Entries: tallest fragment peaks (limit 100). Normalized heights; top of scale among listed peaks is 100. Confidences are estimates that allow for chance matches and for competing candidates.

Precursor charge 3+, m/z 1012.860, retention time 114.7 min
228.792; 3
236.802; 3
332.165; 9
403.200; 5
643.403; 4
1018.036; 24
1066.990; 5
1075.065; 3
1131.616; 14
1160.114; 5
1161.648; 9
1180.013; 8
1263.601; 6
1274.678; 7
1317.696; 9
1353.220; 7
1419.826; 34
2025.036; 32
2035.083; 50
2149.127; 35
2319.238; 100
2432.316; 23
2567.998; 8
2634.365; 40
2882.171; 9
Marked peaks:
b3: 332.165
b4: 403.200
y19++: 1018.036
y20++: 1075.065
y21++: 1131.616
y22++: 1160.114
y25++: 1317.696
y26++: 1353.220
y12: 1419.826
y19: 2035.083
y20: 2149.127
y22: 2319.238
y23: 2432.316
y25: 2634.365
What it could be:
1) AIM(+15.99)ASDLGLNPSSAGTDIRVPLPPLTEER (confidence 0.90)
Monoisotopic mass: 3035.5598 Da; Backbone bonds with an ion: 8 of 28; Measured neutral mass: 3035.558 Da; Order not shown by the fragments: A1-M3, S5-D6, P11-D17, I18-R29

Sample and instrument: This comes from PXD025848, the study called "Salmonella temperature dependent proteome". Sample source (organism): Salmonella enterica subsp. enterica serovar Typhimurium str. 14028S. Sample details: strain: 14028s (NCTC 12023); genotype: wild type; material: whole cell lysate; treatment: growth temperature 20 °C; medium: LB medium. The proteins were cleaved with trypsin. Mass spectrometer: Q Exactive.